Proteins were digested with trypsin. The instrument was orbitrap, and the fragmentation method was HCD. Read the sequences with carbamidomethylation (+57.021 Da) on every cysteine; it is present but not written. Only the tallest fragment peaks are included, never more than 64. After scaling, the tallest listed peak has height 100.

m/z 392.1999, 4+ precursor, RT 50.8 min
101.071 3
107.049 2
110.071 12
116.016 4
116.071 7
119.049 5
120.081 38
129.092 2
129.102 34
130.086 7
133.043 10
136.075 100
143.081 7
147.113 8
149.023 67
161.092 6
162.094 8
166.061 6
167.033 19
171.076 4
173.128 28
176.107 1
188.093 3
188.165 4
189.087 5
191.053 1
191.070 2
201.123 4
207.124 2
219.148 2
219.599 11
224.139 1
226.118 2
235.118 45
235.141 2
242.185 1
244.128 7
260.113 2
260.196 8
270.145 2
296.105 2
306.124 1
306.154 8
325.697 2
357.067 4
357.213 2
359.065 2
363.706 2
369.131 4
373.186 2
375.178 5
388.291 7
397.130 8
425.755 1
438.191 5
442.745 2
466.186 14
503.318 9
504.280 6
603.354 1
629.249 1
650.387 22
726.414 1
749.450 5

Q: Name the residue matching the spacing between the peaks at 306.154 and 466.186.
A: The gap is 160.032, which matches cysteine (C) with carbamidomethylation, residue mass 160.031.

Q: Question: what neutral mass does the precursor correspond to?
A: 1564.770 Da, from (m/z − 1.00728) × 4.

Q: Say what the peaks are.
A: 147.113 = y1 +K; 260.196 = y2 +L; 388.291 = y3 +K; 503.318 = y4 +D; 650.387 = y5 +F; 325.697 = y5(2+); 749.450 = y6 +V; 425.755 = y7(2+) +T; 235.118 = b2 +PH; 306.154 = b3 +A; 466.186 = b4 +C; 629.249 = b5 +Y; 129.102 = y1-H2O; 130.086 = y1-NH3; 242.185 = y2-H2O; 306.124 = b5-H2O(2+); 207.124 = a2; 438.191 = a4; 161.092 = int(ST-CO); 171.076 = int(ST-H2O); 173.128 = int(TV-CO); 189.087 = int(ST); 201.123 = int(TV); 244.128 = int(DK); 357.213 = int(DKL); 369.131 = int(HAC); 504.280 = int(FDKL); 110.071 = imm H; 120.081 = imm F; 133.043 = imm C(cam); 136.075 = imm Y

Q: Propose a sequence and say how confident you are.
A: PHACYSTVFDKLK
Assignment confidence: confident, 99%
Other contenders: -

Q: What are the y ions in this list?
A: y1, y2, y3, y4, y5, y6 and y7.